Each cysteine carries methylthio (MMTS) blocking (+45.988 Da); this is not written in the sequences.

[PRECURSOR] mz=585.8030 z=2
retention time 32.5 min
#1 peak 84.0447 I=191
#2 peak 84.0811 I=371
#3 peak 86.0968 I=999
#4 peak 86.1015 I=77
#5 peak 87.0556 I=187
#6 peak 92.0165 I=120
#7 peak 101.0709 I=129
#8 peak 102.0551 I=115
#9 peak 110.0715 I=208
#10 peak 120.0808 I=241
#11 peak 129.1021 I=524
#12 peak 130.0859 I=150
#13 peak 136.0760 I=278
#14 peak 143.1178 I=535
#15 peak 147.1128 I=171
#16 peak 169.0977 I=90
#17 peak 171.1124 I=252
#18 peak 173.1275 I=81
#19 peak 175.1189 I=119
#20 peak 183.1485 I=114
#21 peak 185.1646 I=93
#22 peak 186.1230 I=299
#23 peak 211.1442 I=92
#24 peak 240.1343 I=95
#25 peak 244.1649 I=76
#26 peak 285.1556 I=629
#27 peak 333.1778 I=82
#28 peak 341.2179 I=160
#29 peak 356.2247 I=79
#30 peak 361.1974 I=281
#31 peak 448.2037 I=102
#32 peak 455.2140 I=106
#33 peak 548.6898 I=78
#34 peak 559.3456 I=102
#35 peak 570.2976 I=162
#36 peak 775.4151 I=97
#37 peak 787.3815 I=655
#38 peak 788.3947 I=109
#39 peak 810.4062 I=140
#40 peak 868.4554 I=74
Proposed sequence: GINVPLEDEGK, confident, 99%
PTMs: none
Formula: C50H83N13O19
Calculated mass: 1169.5928 Da
Precursor mass error: -1.2 ppm
Observed mass: 1169.591 Da
Order taken from the database: G1-I2, P5-E7, E9-G10
Peak annotations:
147.11: y1
333.18: y3
448.20: y4
787.38: y7
171.11: b2
285.16: b3
129.10: y1-18
130.09: y1-17
186.12: y2-18
143.12: a2
183.15: internal-PL-28
211.14: internal-PL
455.21: internal-PLED
84.04: immonium E-18
84.08: immonium K-17
86.10: immonium L/I
87.06: immonium N
102.06: immonium E

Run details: The sample derives from Diaphorina citri. Protease: trypsin. Data acquired on Q Exactive.